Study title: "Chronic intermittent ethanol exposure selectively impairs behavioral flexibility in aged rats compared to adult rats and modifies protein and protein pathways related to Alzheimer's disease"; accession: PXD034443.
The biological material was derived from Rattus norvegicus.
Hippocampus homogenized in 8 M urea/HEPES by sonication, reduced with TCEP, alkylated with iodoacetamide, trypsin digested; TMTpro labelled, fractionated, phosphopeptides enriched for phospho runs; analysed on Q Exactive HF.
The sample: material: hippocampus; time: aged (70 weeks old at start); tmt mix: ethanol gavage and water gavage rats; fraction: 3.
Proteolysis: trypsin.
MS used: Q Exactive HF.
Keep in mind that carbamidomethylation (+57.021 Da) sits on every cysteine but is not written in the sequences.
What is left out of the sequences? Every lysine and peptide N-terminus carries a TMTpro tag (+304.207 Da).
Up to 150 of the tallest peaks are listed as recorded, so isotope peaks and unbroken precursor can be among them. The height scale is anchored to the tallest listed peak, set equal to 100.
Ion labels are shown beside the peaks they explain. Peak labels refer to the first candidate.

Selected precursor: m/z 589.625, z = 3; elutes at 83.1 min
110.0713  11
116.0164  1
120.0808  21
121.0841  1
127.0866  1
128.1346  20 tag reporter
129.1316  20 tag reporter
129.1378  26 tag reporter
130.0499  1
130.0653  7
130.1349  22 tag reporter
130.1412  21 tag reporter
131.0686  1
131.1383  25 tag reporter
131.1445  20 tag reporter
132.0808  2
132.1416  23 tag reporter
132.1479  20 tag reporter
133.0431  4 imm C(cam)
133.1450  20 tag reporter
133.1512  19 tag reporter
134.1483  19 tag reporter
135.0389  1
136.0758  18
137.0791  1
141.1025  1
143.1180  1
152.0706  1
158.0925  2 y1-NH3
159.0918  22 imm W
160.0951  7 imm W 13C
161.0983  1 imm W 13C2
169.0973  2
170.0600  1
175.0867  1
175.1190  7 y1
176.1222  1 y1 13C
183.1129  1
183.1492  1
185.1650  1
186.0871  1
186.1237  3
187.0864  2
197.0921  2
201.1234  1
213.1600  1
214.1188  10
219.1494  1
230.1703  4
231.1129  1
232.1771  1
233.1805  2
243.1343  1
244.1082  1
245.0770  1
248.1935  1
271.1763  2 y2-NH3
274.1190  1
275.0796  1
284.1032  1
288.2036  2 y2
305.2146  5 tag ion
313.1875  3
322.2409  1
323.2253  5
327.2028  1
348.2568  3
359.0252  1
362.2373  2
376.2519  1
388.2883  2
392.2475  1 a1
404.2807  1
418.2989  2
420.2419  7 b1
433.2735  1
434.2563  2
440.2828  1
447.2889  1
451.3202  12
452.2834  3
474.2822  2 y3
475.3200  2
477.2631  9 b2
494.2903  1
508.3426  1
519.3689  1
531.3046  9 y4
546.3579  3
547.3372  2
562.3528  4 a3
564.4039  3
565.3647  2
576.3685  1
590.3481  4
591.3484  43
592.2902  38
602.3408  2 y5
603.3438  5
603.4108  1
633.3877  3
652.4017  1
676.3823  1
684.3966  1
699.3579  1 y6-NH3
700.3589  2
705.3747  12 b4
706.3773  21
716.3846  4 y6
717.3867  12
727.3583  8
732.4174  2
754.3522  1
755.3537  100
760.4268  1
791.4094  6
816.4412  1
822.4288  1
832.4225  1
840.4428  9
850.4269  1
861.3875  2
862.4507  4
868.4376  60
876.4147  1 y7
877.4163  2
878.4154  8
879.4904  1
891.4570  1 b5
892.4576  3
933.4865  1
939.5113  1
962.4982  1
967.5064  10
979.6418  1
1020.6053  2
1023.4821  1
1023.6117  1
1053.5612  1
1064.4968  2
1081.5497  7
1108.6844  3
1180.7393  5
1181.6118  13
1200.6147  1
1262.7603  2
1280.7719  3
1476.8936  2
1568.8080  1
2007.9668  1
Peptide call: DGLDWCNAGWLR
Confidence in the match: 85%
Other contenders: anything else (15%)
Molecular formula: C72[13C]7H116N20[15N]2O22S
Calculated mass: 1765.8531 Da
Explained intensity: 39%
Cleavages seen: 10 of 11
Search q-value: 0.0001
Source protein: Hyaluronan and proteoglycan link protein 4 (Hapln4, A0ABK0LGA2)
Protein's organism: Rattus norvegicus
Neutral mass: 1765.853 Da
Stretches of unproven order: L3-D4